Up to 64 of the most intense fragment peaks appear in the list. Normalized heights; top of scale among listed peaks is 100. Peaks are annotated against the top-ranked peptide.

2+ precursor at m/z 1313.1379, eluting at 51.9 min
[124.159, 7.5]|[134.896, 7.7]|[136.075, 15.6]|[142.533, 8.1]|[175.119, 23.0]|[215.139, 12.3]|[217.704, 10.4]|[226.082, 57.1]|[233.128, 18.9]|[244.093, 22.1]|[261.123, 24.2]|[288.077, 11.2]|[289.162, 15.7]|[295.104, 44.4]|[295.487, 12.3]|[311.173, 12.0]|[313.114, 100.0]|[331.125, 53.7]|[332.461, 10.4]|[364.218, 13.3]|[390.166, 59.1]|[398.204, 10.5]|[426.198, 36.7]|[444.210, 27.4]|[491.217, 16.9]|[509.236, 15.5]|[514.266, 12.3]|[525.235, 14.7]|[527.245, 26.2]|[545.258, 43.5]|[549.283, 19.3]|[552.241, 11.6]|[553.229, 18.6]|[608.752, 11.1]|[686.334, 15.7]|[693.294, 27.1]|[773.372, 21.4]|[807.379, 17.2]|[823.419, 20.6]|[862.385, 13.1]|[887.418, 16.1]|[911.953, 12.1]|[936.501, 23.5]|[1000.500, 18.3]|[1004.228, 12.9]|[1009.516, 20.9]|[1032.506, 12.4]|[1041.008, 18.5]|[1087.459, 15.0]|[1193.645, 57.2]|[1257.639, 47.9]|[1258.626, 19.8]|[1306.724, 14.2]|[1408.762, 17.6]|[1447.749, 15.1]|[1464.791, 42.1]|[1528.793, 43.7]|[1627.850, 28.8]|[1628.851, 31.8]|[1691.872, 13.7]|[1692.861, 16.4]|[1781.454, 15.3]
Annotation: [(175.119, "y1"), (289.162, "y2"), (549.283, "y4"), (686.334, "y5"), (773.372, "y6"), (887.418, "y7"), (1000.500, "y8"), (1257.639, "y11"), (1528.793, "y14"), (1691.872, "y15"), (1041.008, "y18²⁺"), (244.093, "b2"), (331.125, "b3"), (444.210, "b4"), (545.258, "b5"), (823.419, "y7-CH4SO"), (936.501, "y8-CH4SO"), (1193.645, "y11-CH4SO"), (1306.724, "y12-CH4SO"), (1464.791, "y14-CH4SO"), (1627.850, "y15-CH4SO"), (1032.506, "y18-NH3²⁺"), (226.082, "b2-H2O"), (313.114, "b3-H2O"), (426.198, "b4-H2O"), (527.245, "b5-H2O"), (215.139, "internal LT"), (233.128, "internal PY-CO"), (261.123, "internal PY"), (390.166, "internal PYE"), (491.217, "internal TPYE"), (553.229, "internal PYEY"), (136.075, "imm(Y)"), (1628.851, "y15-CH4SO iso1")]
Candidate: [Acetyl]-NSSLTPYEYGTIGSLLNSHLM[Oxidation]NR [strong]
Molecular formula: C113H177N31O39S
Theoretical neutral mass: 2624.2541 Da
Precursor error: +2.7 ppm
Matched intensity: 71%
Precursor neutral mass: 2624.261 Da

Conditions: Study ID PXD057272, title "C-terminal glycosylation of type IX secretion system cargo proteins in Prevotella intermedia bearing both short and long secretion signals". This sample is of Prevotella intermedia ATCC 25611 = DSM 20706 origin. Conditions of this sample: strain: ATCC 25611; medium: brain-heart infusion and tryptic soy broth with hemin, vitamin K and cysteine; time: 24 h growth. Enzymatic digestion was performed using trypsin. Acquisition was done on Orbitrap Fusion Lumos.